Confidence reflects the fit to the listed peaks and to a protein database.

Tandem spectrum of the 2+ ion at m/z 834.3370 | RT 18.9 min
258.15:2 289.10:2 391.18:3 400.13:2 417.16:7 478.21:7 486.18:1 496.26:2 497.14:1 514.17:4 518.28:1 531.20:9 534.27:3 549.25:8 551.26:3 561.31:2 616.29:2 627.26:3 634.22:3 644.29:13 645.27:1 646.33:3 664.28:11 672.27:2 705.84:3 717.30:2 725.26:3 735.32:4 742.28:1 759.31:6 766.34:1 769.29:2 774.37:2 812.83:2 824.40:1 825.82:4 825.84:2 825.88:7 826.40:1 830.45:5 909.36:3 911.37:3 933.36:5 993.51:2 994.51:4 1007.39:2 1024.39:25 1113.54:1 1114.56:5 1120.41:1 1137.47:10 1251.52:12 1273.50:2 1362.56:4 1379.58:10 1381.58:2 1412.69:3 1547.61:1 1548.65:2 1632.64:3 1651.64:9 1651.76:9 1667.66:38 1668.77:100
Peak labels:
ion	m/z
b2	289.10
y3	391.18
b3-NH3	400.13
b3	417.16
y4	478.21
b4-NH3	514.17
b4	531.20
y5	549.25
a5	616.29
b5	644.29
y6	664.28
y7-H2O	717.30
y7	735.32
b6-NH3	742.28
b6	759.31
prec-NH3(2+)	825.82
y8	909.36
b7	933.36
y9	1024.39
y10	1137.47
y11	1251.52
y12-NH3	1362.56
y12	1379.58
prec	1667.66
Interpretation: C[+71.0371]NQNIDC[+71.0371]ADASDEK
Reliability: 99%
Elemental formula: C63H102N20O29S2
Error: +1.9 ppm
Backbone bonds with an ion: 10 of 13
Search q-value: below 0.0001
Species: Homo sapiens
Precursor neutral mass: 1666.659 Da

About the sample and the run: In terms of species, the sample is from Homo sapiens. Sample conditions: material: cerebral cortex; clinical group: chronic traumatic encephalopathy; extract: sarkosyl-insoluble fraction. enzyme=trypsin. The data come from timsTOF Pro.